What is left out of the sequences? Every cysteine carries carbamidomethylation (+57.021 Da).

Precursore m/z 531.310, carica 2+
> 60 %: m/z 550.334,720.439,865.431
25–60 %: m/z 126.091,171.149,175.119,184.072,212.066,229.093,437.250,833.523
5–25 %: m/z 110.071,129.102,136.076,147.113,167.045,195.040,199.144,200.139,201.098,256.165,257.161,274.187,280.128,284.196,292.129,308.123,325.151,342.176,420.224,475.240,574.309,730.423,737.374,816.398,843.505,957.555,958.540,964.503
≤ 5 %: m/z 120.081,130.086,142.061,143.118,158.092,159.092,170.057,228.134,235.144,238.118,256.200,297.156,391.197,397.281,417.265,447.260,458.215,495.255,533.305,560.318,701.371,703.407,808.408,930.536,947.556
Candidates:
1) NNIK[Acetyl]LYVR (0.90)
Mods: acetylation on K4; Elemental formula: C48H80N14O13; Calculated monoisotopic mass: 1060.6029 Da; Intensity explained: 60%; Bond coverage: 6 of 7; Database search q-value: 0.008; Stretches of unproven order: none
Assigned peaks:
y5: 720.439
y4: 550.334
b2: 229.093
y1: 175.119
y6: 833.523
imm. K(ac)-NH3: 126.091
y3: 437.250
b2-NH3: 212.066
imm. Y: 136.076
b3: 342.176
y2: 274.187
b3-NH3: 325.151
internal IK[Acetyl]: 284.196
a2: 201.098
internal NI-CO: 200.139
y3-NH3: 420.224
y2-NH3: 257.161
internal K[Acetyl]LY: 447.260
imm. K(ac): 143.118
internal IK[Acetyl]-CO: 256.200
y5-NH3: 703.407
b4-NH3: 495.255
y1-NH3: 158.092
internal NI: 228.134
y4-NH3: 533.305
internal IK[Acetyl]L: 397.281
y6(2+): 417.265
y7-NH3: 930.536

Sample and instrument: The peptides result from digestion with trypsin. Precursors were fragmented using HCD; instrument: Q Exactive.